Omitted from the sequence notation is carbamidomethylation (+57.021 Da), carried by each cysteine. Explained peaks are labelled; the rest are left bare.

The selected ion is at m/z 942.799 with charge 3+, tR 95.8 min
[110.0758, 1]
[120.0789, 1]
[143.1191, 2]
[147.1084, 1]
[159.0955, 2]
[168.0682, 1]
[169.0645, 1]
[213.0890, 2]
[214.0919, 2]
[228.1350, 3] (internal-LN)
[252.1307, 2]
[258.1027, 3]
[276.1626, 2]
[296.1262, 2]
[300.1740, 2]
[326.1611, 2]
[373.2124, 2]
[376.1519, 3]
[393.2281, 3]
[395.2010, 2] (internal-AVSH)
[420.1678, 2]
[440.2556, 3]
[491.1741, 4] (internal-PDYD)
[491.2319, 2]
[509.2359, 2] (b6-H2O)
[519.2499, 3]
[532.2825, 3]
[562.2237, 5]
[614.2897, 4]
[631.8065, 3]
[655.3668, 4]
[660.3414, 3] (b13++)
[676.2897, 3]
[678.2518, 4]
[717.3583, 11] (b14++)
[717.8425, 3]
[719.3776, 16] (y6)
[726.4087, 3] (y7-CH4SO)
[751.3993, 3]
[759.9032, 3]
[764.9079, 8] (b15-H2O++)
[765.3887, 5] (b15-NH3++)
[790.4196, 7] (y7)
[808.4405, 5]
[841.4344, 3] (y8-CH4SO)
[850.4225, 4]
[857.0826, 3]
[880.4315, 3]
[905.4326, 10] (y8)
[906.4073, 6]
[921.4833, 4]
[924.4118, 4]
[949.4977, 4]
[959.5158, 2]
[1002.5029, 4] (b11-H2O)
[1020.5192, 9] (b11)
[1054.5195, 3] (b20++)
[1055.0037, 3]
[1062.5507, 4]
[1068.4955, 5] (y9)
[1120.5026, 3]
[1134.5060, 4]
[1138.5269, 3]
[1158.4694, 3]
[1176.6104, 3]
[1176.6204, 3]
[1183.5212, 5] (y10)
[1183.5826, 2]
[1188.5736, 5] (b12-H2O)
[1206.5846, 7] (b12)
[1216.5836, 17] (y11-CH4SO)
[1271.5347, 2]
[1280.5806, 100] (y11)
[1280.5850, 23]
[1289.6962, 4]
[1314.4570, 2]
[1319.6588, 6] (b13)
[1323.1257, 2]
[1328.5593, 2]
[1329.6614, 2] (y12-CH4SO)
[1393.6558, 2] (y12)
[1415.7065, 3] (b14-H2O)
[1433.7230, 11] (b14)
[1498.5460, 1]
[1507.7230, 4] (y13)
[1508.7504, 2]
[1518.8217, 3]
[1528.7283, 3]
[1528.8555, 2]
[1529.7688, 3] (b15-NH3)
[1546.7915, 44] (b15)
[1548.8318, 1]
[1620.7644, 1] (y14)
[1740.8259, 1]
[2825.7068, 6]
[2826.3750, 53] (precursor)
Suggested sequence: EGAPTAVSHGLWLNIPDYDAPTQM[+15.9949]VK
ID confidence: 90%
Molecular formula: C126H192N32O40S | Monoisotopic mass: 2825.3694 Da | Explained intensity: 65% | Measured neutral mass: 2825.375 Da | Order not fixed by the main ion series: E1-L11, P21-K26

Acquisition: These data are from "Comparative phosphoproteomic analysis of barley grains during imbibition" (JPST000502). Embryos from imbibed half-grains were extracted in 8 M urea, digested with Lys-C and trypsin, and SDB-XC desalted. Phosphopeptides were enriched by HAMMOC titania tips and analysed by LC-MS/MS on a TripleTOF 5600. Conditions of this sample: organism: Hordeum vulgare; strain: Golden Promise; material: embryo; extract: phosphopeptide enrichment (HAMMOC, titania). Proteolytic enzyme: trypsin. Acquisition instrument: TripleTOF 5600.